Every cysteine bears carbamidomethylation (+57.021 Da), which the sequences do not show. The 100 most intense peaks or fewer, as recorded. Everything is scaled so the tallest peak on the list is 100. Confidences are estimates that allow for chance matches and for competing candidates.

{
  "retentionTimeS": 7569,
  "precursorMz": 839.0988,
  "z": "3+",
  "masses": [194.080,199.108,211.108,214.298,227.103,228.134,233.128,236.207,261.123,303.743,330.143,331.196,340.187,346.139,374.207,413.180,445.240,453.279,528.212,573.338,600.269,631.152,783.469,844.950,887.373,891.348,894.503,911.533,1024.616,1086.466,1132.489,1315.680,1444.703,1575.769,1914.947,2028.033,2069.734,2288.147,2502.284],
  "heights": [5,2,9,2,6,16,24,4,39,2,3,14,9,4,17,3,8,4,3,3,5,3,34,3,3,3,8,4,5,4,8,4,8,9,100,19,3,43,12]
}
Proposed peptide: VQPYLPELMECMLQPLKNPSK
Estimated probability: 99%
Next best: none close
Modifications: only the fixed ones
Elemental formula: C112H183N27O32S3
Intensity explained: 84%
Cleavages seen: 11 of 20
Precursor neutral mass: 2514.275 Da
Labelled peaks: 1914.95: y16, 2288.15: y19, 261.12: internal-PY, 783.47: y7, 233.13: internal-PY-CO, 2028.03: y17, 374.21: internal-PYL, 228.13: b2, 331.20: y3, 211.11: b2-NH3, 340.19: internal-LPE, 1575.77: y13, 894.50: y8-NH3, 445.24: y4, 227.10: internal-PE, 600.27: internal-PELME, 1024.62: y9, 1315.68: y11, 453.28: internal-PLKN, 911.53: y8, 573.34: y5, 199.11: internal-PE-CO

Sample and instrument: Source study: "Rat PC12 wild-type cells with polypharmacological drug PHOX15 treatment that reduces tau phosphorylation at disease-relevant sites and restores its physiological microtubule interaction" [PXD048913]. The biological source of the sample is Rattus norvegicus. The protein sample was treated with trypsin for digestion. MS used: Q Exactive.